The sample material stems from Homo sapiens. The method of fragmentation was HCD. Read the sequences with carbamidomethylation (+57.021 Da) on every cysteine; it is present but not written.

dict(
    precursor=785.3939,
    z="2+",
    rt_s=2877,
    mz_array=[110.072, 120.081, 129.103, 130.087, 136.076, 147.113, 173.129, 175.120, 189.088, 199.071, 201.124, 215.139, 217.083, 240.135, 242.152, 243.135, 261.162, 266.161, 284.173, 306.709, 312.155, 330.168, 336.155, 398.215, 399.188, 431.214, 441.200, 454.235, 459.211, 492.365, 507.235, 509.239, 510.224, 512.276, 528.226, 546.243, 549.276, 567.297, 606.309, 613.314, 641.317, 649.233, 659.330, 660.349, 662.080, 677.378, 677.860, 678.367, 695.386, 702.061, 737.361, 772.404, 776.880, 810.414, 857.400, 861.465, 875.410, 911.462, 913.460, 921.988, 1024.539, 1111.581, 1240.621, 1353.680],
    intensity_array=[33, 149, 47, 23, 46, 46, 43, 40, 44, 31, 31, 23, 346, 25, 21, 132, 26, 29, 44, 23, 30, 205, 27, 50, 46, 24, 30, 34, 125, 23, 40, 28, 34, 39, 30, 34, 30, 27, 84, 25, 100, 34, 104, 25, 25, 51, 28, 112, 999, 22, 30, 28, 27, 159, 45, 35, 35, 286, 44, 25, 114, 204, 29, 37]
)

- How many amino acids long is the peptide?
  Peptide length = 14 residues.

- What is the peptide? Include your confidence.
  * SELESLTDPSLNHK | 0.99

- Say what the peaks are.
  - 110.072: immonium H
- 129.103: y1-H2O
- 130.087: y1-NH3
- 147.113: y1
- 173.129: internal SL-CO
- 189.088: a2
- 199.071: b2-H2O
- 201.124: internal SL
- 215.139: internal LT
- 217.083: b2
- 243.135: internal EL
- 266.161: y2-H2O
- 284.173: y2
- 312.155: b3-H2O
- 330.168: b3
- 398.215: y3
- 431.214: a4
- 441.200: b4-H2O
- 459.211: b4
- 546.243: b5
- 549.276: internal PSLNH
- 641.317: b6-H2O
- 659.330: b6
- 677.378: y6-H2O
- 695.386: y6
- 776.880: p-NH3++
- 810.414: y7
- 857.400: b8-H2O
- 875.410: b8
- 911.462: y8
- 1024.539: y9
- 1111.581: y10
- 1240.621: y11

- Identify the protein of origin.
  Rap guanine nucleotide exchange factor 5 (RAPGEF5, Q92565), residues 467 to 480.

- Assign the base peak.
  You are looking at y6 at m/z 695.386, which corresponds to the last 6 residues (PSLNHK), charge 1+.

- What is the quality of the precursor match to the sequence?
  Calculated m/z: 785.3914; error: +3.2 ppm.